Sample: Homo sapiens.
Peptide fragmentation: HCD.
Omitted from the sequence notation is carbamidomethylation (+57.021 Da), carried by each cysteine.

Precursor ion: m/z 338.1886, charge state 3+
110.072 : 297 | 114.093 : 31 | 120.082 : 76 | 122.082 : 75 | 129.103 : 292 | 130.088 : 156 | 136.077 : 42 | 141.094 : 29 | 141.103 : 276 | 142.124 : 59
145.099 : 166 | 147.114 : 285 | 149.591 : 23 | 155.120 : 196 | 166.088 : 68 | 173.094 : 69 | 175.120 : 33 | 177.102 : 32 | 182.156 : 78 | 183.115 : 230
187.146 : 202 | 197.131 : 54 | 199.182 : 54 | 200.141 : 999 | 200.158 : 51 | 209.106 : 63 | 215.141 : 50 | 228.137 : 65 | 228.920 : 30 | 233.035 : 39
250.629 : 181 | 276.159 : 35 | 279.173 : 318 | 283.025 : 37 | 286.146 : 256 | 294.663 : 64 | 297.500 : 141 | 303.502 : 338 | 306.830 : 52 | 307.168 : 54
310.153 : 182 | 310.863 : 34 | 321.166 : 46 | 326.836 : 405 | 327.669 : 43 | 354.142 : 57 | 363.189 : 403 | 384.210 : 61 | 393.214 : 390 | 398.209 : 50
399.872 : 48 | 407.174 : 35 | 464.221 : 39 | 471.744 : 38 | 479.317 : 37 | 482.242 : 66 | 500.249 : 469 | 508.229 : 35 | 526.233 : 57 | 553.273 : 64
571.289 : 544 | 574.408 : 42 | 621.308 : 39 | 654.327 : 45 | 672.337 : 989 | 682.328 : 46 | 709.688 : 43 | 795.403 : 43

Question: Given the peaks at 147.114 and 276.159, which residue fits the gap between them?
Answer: They sit 129.045 apart, and that matches glutamate (E) (residue mass 129.043).

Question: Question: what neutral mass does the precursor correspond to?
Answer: Taking the proton mass 1.00728 off the m/z and then multiplying by 3 gives 1011.544 Da.

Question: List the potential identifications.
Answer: NIITAHSEK
Est. probability: 99%
Lower-ranked matches: none close

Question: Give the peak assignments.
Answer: 200.141 (a2), 672.337 (y6), 571.289 (y5), 500.249 (y4), 363.189 (y3), 393.214 (y7 2+), 110.072 (Imm-H), 129.103 (y1-H2O), 147.114 (y1), 286.146 (y5 2+), 187.146 (internal IT-CO), 310.153 (internal TAH), 250.629 (y4 2+), 130.088 (y1-NH3), 173.094 (y3-H2O 2+), 482.242 (y4-H2O), 228.137 (b2), 553.273 (y5-H2O), 209.106 (internal AH), 384.210 (y7-H2O 2+), 354.142 (internal HSE), 197.131 (internal IT-H2O), 215.141 (internal IT), 654.327 (y6-H2O), 327.669 (y6-H2O 2+), 276.159 (y2)